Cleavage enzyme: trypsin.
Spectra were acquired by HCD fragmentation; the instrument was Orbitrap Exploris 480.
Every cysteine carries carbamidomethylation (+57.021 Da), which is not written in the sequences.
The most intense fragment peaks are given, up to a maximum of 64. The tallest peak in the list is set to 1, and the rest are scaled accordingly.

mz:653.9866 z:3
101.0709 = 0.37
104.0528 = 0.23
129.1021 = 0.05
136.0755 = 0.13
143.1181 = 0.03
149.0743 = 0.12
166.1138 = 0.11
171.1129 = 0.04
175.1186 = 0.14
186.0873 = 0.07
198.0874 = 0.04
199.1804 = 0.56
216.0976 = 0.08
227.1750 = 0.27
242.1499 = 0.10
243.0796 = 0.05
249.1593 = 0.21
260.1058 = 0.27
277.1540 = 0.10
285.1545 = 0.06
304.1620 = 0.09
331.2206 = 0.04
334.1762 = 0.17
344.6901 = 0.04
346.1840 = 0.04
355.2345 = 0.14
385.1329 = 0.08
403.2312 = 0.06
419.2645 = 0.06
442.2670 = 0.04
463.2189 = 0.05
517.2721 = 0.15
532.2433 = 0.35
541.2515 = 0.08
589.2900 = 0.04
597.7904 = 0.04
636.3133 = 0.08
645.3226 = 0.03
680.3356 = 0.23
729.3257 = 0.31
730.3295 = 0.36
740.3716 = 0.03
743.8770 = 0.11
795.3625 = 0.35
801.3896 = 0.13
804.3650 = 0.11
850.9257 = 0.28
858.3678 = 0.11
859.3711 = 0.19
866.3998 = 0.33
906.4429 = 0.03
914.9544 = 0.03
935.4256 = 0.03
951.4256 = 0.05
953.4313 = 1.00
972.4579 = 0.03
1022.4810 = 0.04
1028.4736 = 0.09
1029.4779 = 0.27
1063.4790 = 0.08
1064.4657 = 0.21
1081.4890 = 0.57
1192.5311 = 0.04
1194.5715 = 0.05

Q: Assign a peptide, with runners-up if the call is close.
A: MQVDSKPEELDELDRR (confidence 0.99)

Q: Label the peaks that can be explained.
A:
ion	m/z
Imm-Q	101.0709
Imm-M	104.0528
y2(2+)	166.1138
y1	175.1186
b2-NH3	243.0796
b2	260.1058
y2	331.2206
y5(2+)	344.6901
y10(2+)	636.3133
y12(2+)	743.8770
y13(2+)	801.3896
y14(2+)	850.9257
y15-NH3(2+)	906.4429
y15(2+)	914.9544
Further peaks fit a co-eluting peptide: LLQSADYNVER (2+, m/z 654.33): b2 227.1750, y2 304.1620, b3 355.2345, y3 403.2312, b4 442.2670, y4 517.2721, y5 680.3356, y6 795.3625, y7 866.3998, y8 953.4313, y9 1081.4890, y10 1194.5715